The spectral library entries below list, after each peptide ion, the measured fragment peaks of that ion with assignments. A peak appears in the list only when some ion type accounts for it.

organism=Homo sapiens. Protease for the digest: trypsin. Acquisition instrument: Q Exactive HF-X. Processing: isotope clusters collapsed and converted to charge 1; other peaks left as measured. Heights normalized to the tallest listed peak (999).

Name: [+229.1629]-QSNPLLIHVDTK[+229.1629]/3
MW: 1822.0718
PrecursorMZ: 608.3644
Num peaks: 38
110.071 698 immonium H
183.149 39 int. PL-CO
209.140 178 int. HV-CO
211.144 24 int. PL
223.155 33 int. IH-CO
230.170 327 intact tag
237.135 117 int. HV
251.150 69 int. IH
324.228 12 int. PLL
350.218 20 int. IHV
352.162 39 int. HVD
358.229 88 b1
364.235 17 int. LIH
376.276 175 y1
445.261 41 b2
459.314 12 y2-H2O
477.323 483 y2
531.309 49 a3
541.294 19 b3-H2O
559.304 999 b3
574.340 26 y3-H2O
592.351 551 y3
656.357 402 b4
673.409 11 y4-H2O
691.419 484 y4
741.446 159 a5
752.413 10 b5-NH3
769.441 611 b5
810.467 14 y5-H2O
828.478 461 y5
854.530 88 a6
865.499 18 b6-NH3
882.525 522 b6
941.562 72 y6
967.613 13 a7
995.609 208 b7
1054.645 25 y7
1132.667 24 b8
Certainty: high, 99%

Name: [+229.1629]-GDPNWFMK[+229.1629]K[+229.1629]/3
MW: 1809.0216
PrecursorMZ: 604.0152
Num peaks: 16
120.081 170 immonium F
159.092 162 immonium W
230.170 999 intact tag
287.192 64 b1
376.275 873 y1
402.218 890 b2
432.791 32 y3²⁺
433.294 35 y3²⁺ isotope
613.314 141 b4
733.533 71 y2
771.398 66 a5
799.394 34 b5
864.574 55 y3
1011.640 144 y4
1197.722 108 y5
1311.764 36 y6
Certainty: high, 99%